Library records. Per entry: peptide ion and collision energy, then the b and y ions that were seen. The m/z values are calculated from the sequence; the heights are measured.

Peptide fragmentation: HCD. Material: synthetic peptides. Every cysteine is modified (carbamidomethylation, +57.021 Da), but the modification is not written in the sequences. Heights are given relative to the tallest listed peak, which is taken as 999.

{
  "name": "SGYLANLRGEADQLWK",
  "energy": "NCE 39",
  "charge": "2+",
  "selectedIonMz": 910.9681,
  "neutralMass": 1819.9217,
  "mz_values": [145.061, 147.113, 308.124, 333.192, 421.208, 438.240, 446.276, 492.245, 606.288, 624.304, 719.372, 875.473, 932.495, 946.463, 1061.537, 1102.564, 1132.575, 1247.601, 1329.691, 1375.660, 1400.728, 1488.744],
  "intensity_values": [18, 334, 468, 400, 89, 28, 33, 55, 30, 23, 34, 78, 15, 22, 98, 16, 34, 999, 17, 233, 28, 71],
  "label": ["b2", "y1", "b3", "y2", "b4", "b8 2+", "y3", "b5", "b6", "b12 2+", "b7", "b8", "b9", "y8", "b10", "y9", "b11", "b12", "y11", "b13", "y12", "b14"]
}

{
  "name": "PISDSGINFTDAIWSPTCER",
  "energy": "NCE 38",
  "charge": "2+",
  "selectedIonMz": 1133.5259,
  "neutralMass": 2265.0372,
  "mz_values": [175.119, 211.144, 298.176, 413.203, 557.257, 662.293, 749.325, 935.404, 1048.488, 1119.525],
  "intensity_values": [999, 224, 147, 774, 175, 484, 603, 649, 182, 558],
  "label": ["y1", "b2", "b3", "b4", "b6", "y5", "y6", "y7", "y8", "y9"]
}

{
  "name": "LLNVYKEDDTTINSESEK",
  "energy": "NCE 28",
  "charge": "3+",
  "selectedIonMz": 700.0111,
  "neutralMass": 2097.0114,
  "mz_values": [147.113, 227.175, 276.155, 341.218, 347.156, 363.187, 403.698, 440.287, 454.222, 492.230, 504.746, 545.774, 579.262, 596.298, 603.350, 693.305, 748.342, 803.902, 806.389, 829.873, 860.488, 879.407, 907.437, 936.429, 992.971, 1008.484, 1090.542, 1123.511, 1191.589, 1238.538, 1292.637, 1367.581, 1495.676, 1658.739],
  "intensity_values": [55, 375, 24, 238, 11, 126, 64, 80, 38, 68, 10, 22, 215, 22, 35, 872, 122, 10, 399, 352, 11, 153, 243, 999, 162, 76, 70, 35, 41, 57, 53, 84, 13, 8],
  "label": ["y1", "b2", "y2", "b3", "y6 2+", "y3", "y7 2+", "b4", "y8 2+", "y4", "y9 2+", "b9 2+", "y5", "b10 2+", "b5", "y6", "y13 2+", "b14 2+", "y7", "y14 2+", "b7", "y15 2+", "y8", "y16 2+", "y17 2+", "y9", "b9", "y10", "b10", "y11", "b11", "y12", "y13", "y14"]
}